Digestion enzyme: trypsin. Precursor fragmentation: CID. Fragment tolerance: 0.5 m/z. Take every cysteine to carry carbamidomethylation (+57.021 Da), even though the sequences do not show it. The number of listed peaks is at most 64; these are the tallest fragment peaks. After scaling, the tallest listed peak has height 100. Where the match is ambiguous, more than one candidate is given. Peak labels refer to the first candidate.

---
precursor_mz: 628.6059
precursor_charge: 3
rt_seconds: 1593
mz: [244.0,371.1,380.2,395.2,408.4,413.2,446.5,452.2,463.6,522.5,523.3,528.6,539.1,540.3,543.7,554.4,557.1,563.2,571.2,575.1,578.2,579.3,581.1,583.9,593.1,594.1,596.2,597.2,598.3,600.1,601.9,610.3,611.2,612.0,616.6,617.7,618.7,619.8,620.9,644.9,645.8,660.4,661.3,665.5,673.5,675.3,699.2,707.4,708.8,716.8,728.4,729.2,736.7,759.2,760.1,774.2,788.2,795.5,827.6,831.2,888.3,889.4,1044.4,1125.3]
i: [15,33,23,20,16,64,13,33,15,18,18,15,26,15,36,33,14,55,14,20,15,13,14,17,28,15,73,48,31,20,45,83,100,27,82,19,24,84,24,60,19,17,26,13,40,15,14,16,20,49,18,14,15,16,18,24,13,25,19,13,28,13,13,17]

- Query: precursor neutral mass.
  M = (m/z − 1.00728) × 3 = 1882.796 Da.

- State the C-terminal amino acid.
  Arginine, written R.

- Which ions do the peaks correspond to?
  y_7^2 at 380.2; y_3 at 395.2; y_4 at 452.2; y_5 at 539.1; b_10-H2O^2 at 554.4; b_10^2 at 563.2; y_6-H2O at 578.2; y_6 at 596.2; y_12^2 at 611.2; b_11^2 at 644.9; b_12^2 at 673.5; y_13^2 at 675.3; b_13^2 at 716.8; y_7 at 759.2; y_8 at 888.3; y_8 13C at 889.4; b_10 at 1125.3

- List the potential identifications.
  KNEYESTGSEYGSGYGR
Estimated confidence: 0.99

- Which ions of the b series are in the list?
  b10, b11, b12 and b13.

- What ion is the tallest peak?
  Identity of m/z 611.2: y_12^2 - the last 12 residues (STGSEYGSGYGR), charge 2+.

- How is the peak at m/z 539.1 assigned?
  The ion observed at m/z 539.1 is y_5. It represents the last 5 residues (SGYGR), charge 1+.